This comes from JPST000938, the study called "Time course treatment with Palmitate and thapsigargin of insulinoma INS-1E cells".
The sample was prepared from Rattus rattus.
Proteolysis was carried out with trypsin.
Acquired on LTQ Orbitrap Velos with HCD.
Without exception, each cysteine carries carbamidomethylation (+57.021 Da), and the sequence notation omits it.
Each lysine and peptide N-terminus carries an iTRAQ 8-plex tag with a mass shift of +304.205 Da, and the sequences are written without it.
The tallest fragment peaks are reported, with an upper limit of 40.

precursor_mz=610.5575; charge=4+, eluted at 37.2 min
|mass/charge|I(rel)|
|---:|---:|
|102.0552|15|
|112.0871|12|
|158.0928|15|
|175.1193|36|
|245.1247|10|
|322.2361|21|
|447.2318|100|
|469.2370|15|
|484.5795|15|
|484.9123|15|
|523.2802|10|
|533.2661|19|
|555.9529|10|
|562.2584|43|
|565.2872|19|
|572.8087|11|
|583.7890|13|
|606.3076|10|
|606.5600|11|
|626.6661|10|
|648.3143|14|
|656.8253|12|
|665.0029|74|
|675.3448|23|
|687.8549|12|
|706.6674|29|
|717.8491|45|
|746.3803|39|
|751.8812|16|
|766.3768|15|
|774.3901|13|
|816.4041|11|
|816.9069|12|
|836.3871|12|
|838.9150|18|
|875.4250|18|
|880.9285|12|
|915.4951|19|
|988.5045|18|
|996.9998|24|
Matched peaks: y1 +R = 175.1193, y4 +ANS = 447.2318, y5 +D = 562.2584, y6 +L = 675.3448, y7 +A = 746.3803, y8 +E = 875.4250, y9 +L = 988.5045, y10++ +R = 572.8087, y12++ +TE = 687.8549, y13++ +Q = 751.8812, y14++ +E = 816.4041, y15++ +E = 880.9285, b1 +W(+31.99) = 523.2802, b4++ +REE = 469.2370, b5++ +Q = 533.2661, b6++ +T = 583.7890, b7++ +E = 648.3143, b8+++ +R = 484.5795, b10+++ +LE = 565.2872, b12+++ +AL = 626.6661, b13++ +D = 996.9998, b13+++ = 665.0029, y1-NH3 = 158.0928, y2-NH3 = 245.1247, b8-NH3++ = 717.8491, b9-NH3++ = 774.3901, b10-NH3++ = 838.9150, precursor-NH3++++ = 606.3076, imm. E = 102.0552, imm. R-NH3 = 112.0871, b8+++ M+1 = 484.9123, precursor-NH3++++ M+1 = 606.5600, y14++ M+1 = 816.9069
Putative peptide: W(+31.99)REEQTERLEALDANSR
Confidence: high, 90%
Runners-up: none in contention
Monoisotopic mass: 2438.2093 Da
Error: -3.4 ppm
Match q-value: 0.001
Protein match: Clathrin light chain A (Clta, P08081)
Residues: 113-129
Precursor neutral mass: 2438.201 Da